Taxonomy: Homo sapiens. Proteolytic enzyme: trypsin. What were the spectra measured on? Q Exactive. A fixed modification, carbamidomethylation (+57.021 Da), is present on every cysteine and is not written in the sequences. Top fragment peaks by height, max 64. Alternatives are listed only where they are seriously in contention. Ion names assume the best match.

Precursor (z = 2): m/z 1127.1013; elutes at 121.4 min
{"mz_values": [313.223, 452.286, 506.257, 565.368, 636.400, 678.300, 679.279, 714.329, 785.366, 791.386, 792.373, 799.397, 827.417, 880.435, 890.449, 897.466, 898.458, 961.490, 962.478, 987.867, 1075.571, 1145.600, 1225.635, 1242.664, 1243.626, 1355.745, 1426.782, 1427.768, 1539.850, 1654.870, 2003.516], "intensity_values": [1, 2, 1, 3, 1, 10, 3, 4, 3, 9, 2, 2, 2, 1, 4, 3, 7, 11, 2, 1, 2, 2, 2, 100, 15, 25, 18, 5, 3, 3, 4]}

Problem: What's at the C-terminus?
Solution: It is lysine (K).

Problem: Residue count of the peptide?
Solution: Length: 23 residues.

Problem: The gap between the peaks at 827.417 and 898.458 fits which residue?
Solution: Spacing 71.041 -> alanine (A), residue mass 71.037.

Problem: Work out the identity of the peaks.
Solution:
506.257: y5
678.300: y7
791.386: y8
890.449: y9
961.490: y10
1145.600: y12
1242.664: y13
1355.745: y14
1426.782: y15
1539.850: y16
1654.870: y17
714.329: b7
827.417: b8
898.458: b9
1225.635: y13-NH3
880.435: b9-H2O
452.286: internal-PAIAV
565.368: internal-PAIAVI

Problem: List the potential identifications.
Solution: ALGVEQ[+0.9840]DLALPAIAVIGDQSSGK (85%)